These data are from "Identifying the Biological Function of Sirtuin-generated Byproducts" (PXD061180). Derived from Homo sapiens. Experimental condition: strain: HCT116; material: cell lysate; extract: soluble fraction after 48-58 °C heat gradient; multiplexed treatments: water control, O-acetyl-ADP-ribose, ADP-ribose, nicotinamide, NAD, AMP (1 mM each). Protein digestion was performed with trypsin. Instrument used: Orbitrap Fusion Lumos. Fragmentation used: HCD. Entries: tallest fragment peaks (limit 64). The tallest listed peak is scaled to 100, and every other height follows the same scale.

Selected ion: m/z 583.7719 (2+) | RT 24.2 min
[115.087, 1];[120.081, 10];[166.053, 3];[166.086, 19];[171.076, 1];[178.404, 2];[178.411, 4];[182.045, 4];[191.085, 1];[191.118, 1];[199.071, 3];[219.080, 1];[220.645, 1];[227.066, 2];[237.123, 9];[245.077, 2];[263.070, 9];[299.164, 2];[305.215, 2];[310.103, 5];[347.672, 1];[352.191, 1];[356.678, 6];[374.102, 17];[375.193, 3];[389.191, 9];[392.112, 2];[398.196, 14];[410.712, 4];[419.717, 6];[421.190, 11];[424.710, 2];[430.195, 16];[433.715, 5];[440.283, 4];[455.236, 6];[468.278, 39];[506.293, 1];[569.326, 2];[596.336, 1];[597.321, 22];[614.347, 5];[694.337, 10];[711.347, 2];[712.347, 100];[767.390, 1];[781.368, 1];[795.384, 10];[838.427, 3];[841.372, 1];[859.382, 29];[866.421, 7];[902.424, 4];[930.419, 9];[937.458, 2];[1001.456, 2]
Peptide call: [+304.2071]-YEDM[+15.9949]AAF
Match confidence: 99%
Modifications: a TMTpro tag on the N-terminus and oxidation on M4
Monoisotopic mass: 1165.5286 Da
Precursor error: +0.5 ppm
Matched intensity: 71%
Organism: Homo sapiens
Precursor neutral mass: 1165.529 Da
Cleavage: one end was not made by the enzyme
Order taken from the database: none
Matched peaks:
712.35  b3+
468.28  b1+
859.38  b4+
597.32  b2+
166.09  y1+
374.10  int EDM[+15.9949]-H2O
694.34  b3-H2O+
120.08  imm F
795.38  b4-CH4SO+
930.42  b5+
263.07  int DM[+15.9949]
237.12  y2+
866.42  b5-CH4SO+
902.42  a5+
440.28  a1+
305.22  cleaved tag
245.08  int ED
392.11  int EDM[+15.9949]
227.07  int ED-H2O
937.46  b6-CH4SO+
569.33  a2+
1001.46  b6+
219.08  int M[+15.9949]A
191.09  int M[+15.9949]A-CO
841.37  b4-H2O+